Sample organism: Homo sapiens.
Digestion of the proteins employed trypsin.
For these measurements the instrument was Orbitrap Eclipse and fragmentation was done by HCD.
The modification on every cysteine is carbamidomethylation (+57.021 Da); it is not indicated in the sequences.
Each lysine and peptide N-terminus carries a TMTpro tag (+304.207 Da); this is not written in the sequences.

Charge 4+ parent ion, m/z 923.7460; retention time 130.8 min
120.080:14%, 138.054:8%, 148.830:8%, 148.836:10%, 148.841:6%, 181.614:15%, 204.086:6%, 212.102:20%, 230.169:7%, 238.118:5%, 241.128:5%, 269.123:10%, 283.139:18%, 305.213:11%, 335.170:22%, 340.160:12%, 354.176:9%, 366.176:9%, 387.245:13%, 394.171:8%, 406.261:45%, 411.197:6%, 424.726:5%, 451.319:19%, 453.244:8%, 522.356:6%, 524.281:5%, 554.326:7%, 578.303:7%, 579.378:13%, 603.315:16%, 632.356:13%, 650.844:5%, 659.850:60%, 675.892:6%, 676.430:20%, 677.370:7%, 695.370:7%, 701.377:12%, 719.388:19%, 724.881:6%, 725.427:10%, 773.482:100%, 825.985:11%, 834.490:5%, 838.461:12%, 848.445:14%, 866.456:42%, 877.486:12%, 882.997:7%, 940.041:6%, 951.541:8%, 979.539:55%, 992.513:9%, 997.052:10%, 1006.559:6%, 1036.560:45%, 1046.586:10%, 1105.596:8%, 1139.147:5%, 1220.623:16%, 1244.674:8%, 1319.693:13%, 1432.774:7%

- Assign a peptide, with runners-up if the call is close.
  TPESFLGPNAALVDLDSLVSRPGPT(+79.97)PPGAK
Certainty: secure

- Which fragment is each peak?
  immonium F	120.080
PN internal	212.102
GPN internal	269.123
PNA internal	283.139
tag ion	305.213
GPNA internal	340.160
PNAA internal	354.176
y5^2	387.245
b1	406.261
y1	451.319
y2	522.356
y9-98^2	554.326
y3	579.378
y9^2	603.315
b3	632.356
y11-98^2	675.892
y4	676.430
b4-18	701.377
b4	719.388
y11^2	724.881
y12-98^2	725.427
y5	773.482
a5	838.461
b5-18	848.445
b5	866.456
y15-98^2	882.997
a6	951.541
b6	979.539
y17-98^2	997.052
b7	1036.560
y18-98^2	1046.586
y23-18^2	1319.693

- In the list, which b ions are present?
  b1, b3, b4, b5, b6 and b7.

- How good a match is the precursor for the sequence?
  The theoretical m/z is 923.7453, which gives an error of +0.8 ppm.